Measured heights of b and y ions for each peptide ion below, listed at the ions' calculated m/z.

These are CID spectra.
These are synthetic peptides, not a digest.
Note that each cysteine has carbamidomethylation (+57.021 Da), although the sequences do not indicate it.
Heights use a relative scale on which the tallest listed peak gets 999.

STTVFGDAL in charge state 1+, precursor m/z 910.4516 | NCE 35
• 389.203|42 (b4)
• 522.256|494 (y5)
• 536.271|137 (b5)
• 593.293|32 (b6)
• 621.324|158 (y6)
• 708.320|526 (b7)
• 722.372|137 (y7)
• 779.357|999 (b8)

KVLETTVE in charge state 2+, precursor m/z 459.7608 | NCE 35
• 148.060|290 (y1)
• 228.171|20 (b2)
• 247.129|100 (y2)
• 336.700|10 (b6^2+)
• 341.255|120 (b3)
• 348.177|60 (y3)
• 386.234|100 (b7^2+)
• 449.224|200 (y4)
• 470.297|170 (b4)
• 571.345|90 (b5)
• 578.267|100 (y5)
• 672.393|150 (b6)
• 691.351|50 (y6)
• 771.461|999 (b7)

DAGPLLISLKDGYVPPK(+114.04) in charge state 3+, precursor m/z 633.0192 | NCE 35
• 187.071|30 (b2)
• 228.134|20 (y3^2+)
• 244.093|30 (b3)
• 261.156|40 (y1)
• 277.668|40 (y4^2+)
• 358.208|50 (y2)
• 359.200|10 (y5^2+)
• 454.230|20 (b5)
• 455.261|799 (y3)
• 504.808|10 (b10^2+)
• 509.272|20 (y8^2+)
• 554.330|80 (y4)
• 562.322|20 (b11^2+)
• 565.814|40 (y9^2+)
• 567.314|60 (b6)
• 590.832|20 (b12^2+)
• 609.330|80 (y10^2+)
• 665.872|130 (y11^2+)
• 672.364|60 (b13^2+)
• 680.398|60 (b7)
• 717.393|20 (y5)
• 722.414|220 (y12^2+)
• 767.430|20 (b8)
• 770.424|30 (b15^2+)
• 774.414|10 (y6)
• 778.956|20 (y13^2+)
• 818.951|40 (b16^2+)
• 827.482|140 (y14^2+)
• 855.993|999 (y15^2+)
• 880.514|20 (b9)
• 889.441|30 (y7)
• 891.512|20 (y16^2+)
• 1343.721|20 (b13)

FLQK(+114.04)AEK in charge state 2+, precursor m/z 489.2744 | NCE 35
• 147.113|30 (y1)
• 261.160|210 (b2)
• 276.155|60 (y2)
• 347.193|100 (y3)
• 351.700|30 (b5^2+)
• 359.198|160 (y5^2+)
• 389.218|80 (b3)
• 415.740|90 (y6^2+)
• 589.330|300 (y4)
• 631.356|70 (b4)
• 702.393|80 (b5)
• 717.389|999 (y5)
• 830.473|50 (y6)
• 831.436|210 (b6)

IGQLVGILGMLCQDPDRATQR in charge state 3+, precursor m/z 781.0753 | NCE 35
• 299.171|40 (b3)
• 412.255|40 (b4)
• 422.225|30 (y7^2+)
• 479.739|10 (y8^2+)
• 511.324|110 (b5)
• 543.768|10 (y9^2+)
• 568.345|10 (b6)
• 623.783|60 (y10^2+)
• 631.363|20 (y5)
• 680.325|40 (y11^2+)
• 681.429|60 (b7)
• 745.846|90 (y12^2+)
• 746.390|20 (y6)
• 774.356|340 (y13^2+)
• 794.513|90 (b8)
• 830.898|250 (y14^2+)
• 843.443|30 (y7)
• 851.535|20 (b9)
• 887.440|120 (y15^2+)
• 915.951|999 (y16^2+)
• 965.485|390 (y17^2+)
• 982.575|10 (b10)
• 1022.027|170 (y18^2+)
• 1086.529|10 (y9)
• 1095.659|20 (b11)
• 1114.567|60 (y20^2+)

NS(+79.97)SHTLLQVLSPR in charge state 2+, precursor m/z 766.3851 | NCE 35
• 272.172|90 (y2)
• 359.204|370 (y3)
• 360.639|50 (b6^2+)
• 472.288|90 (y4)
• 506.139|20 (b4)
• 571.356|90 (y5)
• 582.348|230 (y10^2+)
• 587.287|10 (b10^2+)
• 607.187|20 (b5)
• 625.864|80 (y11^2+)
• 630.803|30 (b11^2+)
• 699.415|210 (y6)
• 709.364|999 (y12^2+)
• 720.271|40 (b6)
• 812.499|160 (y7)
• 833.355|30 (b7)
• 925.583|80 (y8)
• 961.414|30 (b8)
• 1026.631|90 (y9)
• 1060.482|30 (b9)
• 1163.690|50 (y10)
• 1173.566|80 (b10)
• 1260.598|20 (b11)

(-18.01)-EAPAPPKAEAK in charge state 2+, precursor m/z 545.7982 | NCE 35
• 183.076|10 (b2)
• 218.150|340 (y2)
• 280.129|380 (b3)
• 322.192|20 (y6^2+)
• 347.193|10 (y3)
• 351.166|130 (b4)
• 370.719|899 (y7^2+)
• 406.237|10 (y8^2+)
• 418.230|80 (y4)
• 448.219|20 (b5)
• 454.764|410 (y9^2+)
• 490.282|10 (y10^2+)
• 643.377|290 (y6)
• 740.430|999 (y7)
• 744.404|20 (b8)
• 811.467|80 (y8)
• 873.446|559 (b9)
• 908.520|10 (y9)
• 944.484|30 (b10)